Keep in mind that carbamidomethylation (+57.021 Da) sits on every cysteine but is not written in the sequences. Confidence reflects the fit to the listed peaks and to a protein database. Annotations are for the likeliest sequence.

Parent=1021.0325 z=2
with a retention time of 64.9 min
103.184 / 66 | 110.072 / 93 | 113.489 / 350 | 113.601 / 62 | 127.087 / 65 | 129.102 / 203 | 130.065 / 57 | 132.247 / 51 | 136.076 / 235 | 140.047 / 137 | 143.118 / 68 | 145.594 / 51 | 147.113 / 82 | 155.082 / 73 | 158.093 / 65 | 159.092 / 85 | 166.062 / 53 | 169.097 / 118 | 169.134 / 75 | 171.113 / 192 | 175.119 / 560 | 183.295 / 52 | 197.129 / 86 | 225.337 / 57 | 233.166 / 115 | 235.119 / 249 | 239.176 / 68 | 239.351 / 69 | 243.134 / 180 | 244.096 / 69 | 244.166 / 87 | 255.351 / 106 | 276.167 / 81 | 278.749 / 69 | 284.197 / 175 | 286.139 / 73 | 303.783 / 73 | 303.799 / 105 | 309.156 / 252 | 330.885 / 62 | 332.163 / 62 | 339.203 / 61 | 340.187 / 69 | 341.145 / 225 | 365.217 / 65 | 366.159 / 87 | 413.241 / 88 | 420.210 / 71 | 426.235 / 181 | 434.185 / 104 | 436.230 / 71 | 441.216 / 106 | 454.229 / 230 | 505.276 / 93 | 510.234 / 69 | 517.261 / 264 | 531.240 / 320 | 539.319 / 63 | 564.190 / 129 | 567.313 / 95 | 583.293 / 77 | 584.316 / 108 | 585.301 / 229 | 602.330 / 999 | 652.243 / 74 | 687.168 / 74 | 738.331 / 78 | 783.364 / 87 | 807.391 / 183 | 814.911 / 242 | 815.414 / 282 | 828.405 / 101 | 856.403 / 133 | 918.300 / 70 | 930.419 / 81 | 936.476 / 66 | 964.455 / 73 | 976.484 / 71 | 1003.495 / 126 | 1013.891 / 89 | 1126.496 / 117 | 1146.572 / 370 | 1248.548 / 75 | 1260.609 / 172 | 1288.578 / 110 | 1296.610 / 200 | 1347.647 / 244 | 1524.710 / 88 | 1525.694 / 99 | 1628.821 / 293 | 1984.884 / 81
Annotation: y1 = 175.119, y3 = 436.230, y6 = 807.391, y9 = 1146.572, y10 = 1260.609, y11 = 1347.647, y14 = 1628.821, y14++ = 814.911, b2 = 171.113, b3 = 284.197, b4 = 413.241, y1-NH3 = 158.093, a2 = 143.118, int LEP = 340.187, int NPE = 341.145, int NPEI = 454.229, imm. H = 110.072, y14++ isotope = 815.414
Possible identities:
1. AVLEPALSNPEISHFFNR, 99%
Molecular formula: C93H141N25O27; Explained intensity: 29%; Cleavages seen: 9 of 17; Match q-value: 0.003; Protein: Xaa-Pro dipeptidase (LOC116293104, A0A6P8HKP6); Location: 419-436

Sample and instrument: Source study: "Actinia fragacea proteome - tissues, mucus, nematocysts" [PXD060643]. Origin (species): Actinia fragacea. Experimental condition: extract: SDT buffer protein extract, trypsin digest. Digestion enzyme: trypsin. Setup: Q Exactive HF, HCD.